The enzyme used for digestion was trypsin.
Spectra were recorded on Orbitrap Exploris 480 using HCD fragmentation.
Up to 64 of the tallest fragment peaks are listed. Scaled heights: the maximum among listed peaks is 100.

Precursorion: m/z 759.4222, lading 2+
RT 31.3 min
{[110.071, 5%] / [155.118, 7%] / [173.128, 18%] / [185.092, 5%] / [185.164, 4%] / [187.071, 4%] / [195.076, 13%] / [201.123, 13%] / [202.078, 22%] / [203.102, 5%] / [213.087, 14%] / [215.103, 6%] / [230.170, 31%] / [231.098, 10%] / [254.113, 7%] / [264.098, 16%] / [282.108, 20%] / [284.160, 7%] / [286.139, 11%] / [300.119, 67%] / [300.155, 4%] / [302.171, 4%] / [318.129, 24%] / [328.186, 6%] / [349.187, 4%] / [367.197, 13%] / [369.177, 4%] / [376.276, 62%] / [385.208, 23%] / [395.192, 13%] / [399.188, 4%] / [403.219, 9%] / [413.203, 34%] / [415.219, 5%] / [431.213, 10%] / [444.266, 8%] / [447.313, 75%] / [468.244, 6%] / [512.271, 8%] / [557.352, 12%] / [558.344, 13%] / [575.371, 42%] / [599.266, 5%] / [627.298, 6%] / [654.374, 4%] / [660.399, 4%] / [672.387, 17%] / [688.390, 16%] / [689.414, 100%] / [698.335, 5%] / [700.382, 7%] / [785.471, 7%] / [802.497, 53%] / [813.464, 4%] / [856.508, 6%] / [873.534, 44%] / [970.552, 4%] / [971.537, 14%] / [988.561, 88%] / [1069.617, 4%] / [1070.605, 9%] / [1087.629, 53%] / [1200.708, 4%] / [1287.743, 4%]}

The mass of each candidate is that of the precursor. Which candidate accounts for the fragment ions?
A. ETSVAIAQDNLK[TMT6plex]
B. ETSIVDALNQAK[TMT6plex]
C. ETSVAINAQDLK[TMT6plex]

Which one? B, ETSIVDALNQAK[TMT6plex]. How many b and y ions match? 5 for A, 13 for B and 5 for C.

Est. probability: 0.99
Labelled peaks: {"376.28": "y1", "447.31": "y2", "575.37": "y3", "689.41": "y4", "802.50": "y5", "873.53": "y6", "988.56": "y7", "1087.63": "y8", "1200.71": "y9", "1287.74": "y10", "231.10": "b2", "318.13": "b3", "431.21": "b4", "558.34": "y3-NH3", "672.39": "y4-NH3", "785.47": "y5-NH3", "856.51": "y6-NH3", "970.55": "y7-H2O", "971.54": "y7-NH3", "1069.62": "y8-H2O", "1070.61": "y8-NH3", "213.09": "b2-H2O", "300.12": "b3-H2O", "413.20": "b4-H2O", "512.27": "b5-H2O", "627.30": "b6-H2O", "698.34": "b7-H2O", "203.10": "a2", "403.22": "a4", "173.13": "int SI-CO", "187.07": "int DA", "201.12": "int SI", "215.10": "int VD", "284.16": "int TSI-H2O", "286.14": "int VDA", "300.16": "int DAL", "302.17": "int TSI", "328.19": "int IVD", "415.22": "int SIVD", "230.17": "tag ion"}